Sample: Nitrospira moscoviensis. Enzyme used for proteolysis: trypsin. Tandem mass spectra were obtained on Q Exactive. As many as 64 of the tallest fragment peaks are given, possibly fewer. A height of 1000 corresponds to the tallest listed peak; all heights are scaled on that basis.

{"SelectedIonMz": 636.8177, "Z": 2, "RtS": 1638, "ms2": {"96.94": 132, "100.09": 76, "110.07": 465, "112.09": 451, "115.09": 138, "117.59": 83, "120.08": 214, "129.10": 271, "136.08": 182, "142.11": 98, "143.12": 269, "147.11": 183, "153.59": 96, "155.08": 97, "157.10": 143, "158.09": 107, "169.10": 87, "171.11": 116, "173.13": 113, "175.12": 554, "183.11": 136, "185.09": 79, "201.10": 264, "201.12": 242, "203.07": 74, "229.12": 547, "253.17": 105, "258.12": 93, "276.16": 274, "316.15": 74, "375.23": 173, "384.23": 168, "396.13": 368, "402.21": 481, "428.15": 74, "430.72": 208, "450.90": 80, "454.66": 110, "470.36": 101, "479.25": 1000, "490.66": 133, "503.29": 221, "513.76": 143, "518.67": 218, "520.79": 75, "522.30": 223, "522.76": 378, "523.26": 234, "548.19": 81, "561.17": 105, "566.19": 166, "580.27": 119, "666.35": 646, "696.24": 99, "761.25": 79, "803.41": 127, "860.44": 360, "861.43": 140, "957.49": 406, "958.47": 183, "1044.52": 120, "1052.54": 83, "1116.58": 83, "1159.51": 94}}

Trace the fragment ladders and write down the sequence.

Precursor: m/z 636.8177; charge: 2+; neutral mass: 1271.621 Da.

Starting from water plus a proton (19.018), the y series reads from the C-terminus:
y1 175.12: +156.10 = R
y3 375.23: +200.11 = a gap that could be L/I + S, or T + V
y4 503.29: +128.06 = Q
y5 666.35: +163.06 = Y
y6 803.41: +137.06 = H
y7 860.44: +57.03 = G
y8 957.49: +97.05 = P
y9 1044.52: +87.03 = S
What is left from the last y ion to MH+: 228.11 = a gap that could be D + L/I, or E + V, or M + P

Reading the b ions from the N-terminus, with a proton (1.007) as the start:
b2 229.12: +228.11 = a gap that could be D + L/I, or E + V, or M + P
b3 316.15: +87.03 = S

Sequence with mass gaps: <gap 228.11>SPGHYQ<gap 200.11>R.

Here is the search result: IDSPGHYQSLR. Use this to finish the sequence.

ID weighs 228.111, for the gap of 228.11.
SL weighs 200.116, for the gap of 200.11.
Whole peptide: calculated 1271.626 Da, measured 1271.621.

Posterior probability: 0.99
Fragment matches:
110.07: imm H
112.09: imm R-NH3
136.08: imm Y
155.08: internal-PG
157.10: internal-SP-CO
158.09: y1-NH3+
175.12: y1+
185.09: internal-SP
201.12: a2+
203.07: internal-DS
229.12: b2+
316.15: b3+
375.23: y3+
402.21: y6++
430.72: y7++
479.25: y8++
503.29: y4+
513.76: y9-H2O++
522.76: y9++
580.27: y10++
666.35: y5+
803.41: y6+
860.44: y7+
957.49: y8+
1044.52: y9+